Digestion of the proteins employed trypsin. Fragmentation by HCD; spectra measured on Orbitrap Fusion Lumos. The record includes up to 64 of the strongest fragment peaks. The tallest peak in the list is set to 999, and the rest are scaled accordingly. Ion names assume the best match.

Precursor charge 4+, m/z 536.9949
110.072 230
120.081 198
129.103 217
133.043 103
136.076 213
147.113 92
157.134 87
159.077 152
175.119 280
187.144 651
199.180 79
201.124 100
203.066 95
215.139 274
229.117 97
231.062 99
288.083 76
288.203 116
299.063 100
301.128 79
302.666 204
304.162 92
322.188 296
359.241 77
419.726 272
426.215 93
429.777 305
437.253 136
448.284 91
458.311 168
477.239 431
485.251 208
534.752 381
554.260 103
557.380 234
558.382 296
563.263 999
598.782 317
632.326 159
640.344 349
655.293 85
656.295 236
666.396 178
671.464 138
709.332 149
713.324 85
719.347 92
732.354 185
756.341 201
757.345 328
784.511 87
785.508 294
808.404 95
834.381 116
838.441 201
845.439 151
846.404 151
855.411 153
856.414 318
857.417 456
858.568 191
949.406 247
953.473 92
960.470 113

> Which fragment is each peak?
- y1 +R, 175.12
- y3 +YV, 437.25
- y5 +KT, 666.40
- y7 +GD, 838.44
- y7^2, 419.73
- y8 +D, 953.47
- y8^2, 477.24
- y9^2 +N(deam), 534.75
- y10^2 +G, 563.26
- y11^2 +A, 598.78
- y12^2 +D, 656.30
- b3 +ALH, 322.19
- b4 +Y, 485.25
- b5 +F, 632.33
- b6 +S, 719.35
- b7 +D, 834.38
- b8 +D, 949.41
- y10-H2O^2, 554.26
- a2, 157.13
- internal SD, 203.07
- internal DD, 231.06
- internal GN(deam)D, 288.08
- internal HY, 301.13
- immonium H, 110.07
- immonium F, 120.08
- immonium Y, 136.08

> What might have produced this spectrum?
ALHYFSDDAGN(deam)DGDKTYVR
Confidence: 0.99